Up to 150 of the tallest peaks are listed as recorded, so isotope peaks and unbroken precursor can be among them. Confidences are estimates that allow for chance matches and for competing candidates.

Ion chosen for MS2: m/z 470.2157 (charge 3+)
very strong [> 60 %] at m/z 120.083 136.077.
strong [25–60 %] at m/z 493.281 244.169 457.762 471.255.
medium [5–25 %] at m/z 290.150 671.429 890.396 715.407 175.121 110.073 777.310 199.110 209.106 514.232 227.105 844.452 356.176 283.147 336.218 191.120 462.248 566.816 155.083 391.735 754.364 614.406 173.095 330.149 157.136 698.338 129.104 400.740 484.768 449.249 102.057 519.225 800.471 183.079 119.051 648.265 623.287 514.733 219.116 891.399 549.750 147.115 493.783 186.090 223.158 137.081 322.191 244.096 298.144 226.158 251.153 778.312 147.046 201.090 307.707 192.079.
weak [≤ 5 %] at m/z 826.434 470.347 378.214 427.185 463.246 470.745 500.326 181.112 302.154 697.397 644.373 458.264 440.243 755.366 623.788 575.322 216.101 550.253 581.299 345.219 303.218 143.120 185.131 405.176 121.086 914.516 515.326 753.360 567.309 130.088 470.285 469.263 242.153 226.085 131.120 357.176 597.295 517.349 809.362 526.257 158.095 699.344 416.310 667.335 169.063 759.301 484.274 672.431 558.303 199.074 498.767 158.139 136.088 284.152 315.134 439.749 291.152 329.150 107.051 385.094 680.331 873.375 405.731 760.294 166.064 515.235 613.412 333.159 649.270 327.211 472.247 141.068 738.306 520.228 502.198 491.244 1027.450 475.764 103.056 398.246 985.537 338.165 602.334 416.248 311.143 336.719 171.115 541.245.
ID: YFAHIEENDDR
Est. probability: 99%
PTMs: none; Elemental formula: C61H85N17O22; Calculated mass: 1407.6055 Da; Error: +14.0 ppm; Explained intensity: 39%; Backbone bonds with an ion: 10 of 10; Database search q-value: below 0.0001; Source protein: DUF4097 family beta strand repeat protein (KII88_04085, A0AB35FYN7); Taxon: Leuconostoc gelidum; Observed mass: 1407.625 Da; Residues the ladder does not order: none
Peak annotations:
mz,ion
102.057,Imm-E
110.073,Imm-H
120.083,Imm-F
121.086,Imm-F iso1
136.077,Imm-Y
137.081,Imm-Y iso1
158.095,y1-NH3
175.121,y1
283.147,a2
284.152,a2 iso1
290.150,y2
291.152,y2 iso1
311.143,b2
322.191,int AHI
356.176,int FAH
357.176,int FAH iso1
405.176,y3
469.263,int FAHI
502.198,y4-NH3
514.232,y8++
514.733,y8++ iso1
515.235,y8++ iso2
519.225,y4
520.228,y4 iso1
549.750,y9++
550.253,y9++ iso1
623.287,y10++
623.788,y10++ iso1
648.265,y5
649.270,y5 iso1
759.301,y6-H2O
777.310,y6
778.312,y6 iso1
873.375,y7-NH3
890.396,y7
891.399,y7 iso1
1027.450,y8

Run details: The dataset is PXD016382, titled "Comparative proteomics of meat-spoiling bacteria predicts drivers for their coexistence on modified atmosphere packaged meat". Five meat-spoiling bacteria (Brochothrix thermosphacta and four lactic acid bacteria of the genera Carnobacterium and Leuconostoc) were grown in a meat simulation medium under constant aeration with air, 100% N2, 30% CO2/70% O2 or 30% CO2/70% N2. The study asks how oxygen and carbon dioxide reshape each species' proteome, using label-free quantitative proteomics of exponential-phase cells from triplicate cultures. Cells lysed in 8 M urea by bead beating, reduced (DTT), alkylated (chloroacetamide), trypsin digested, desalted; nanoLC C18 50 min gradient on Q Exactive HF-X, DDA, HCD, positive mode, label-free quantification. Sample details: material: bacterial cells; medium: meat simulation medium; time: exponential growth phase. The sample was digested using trypsin. Data were collected with HCD fragmentation on Q Exactive HF-X.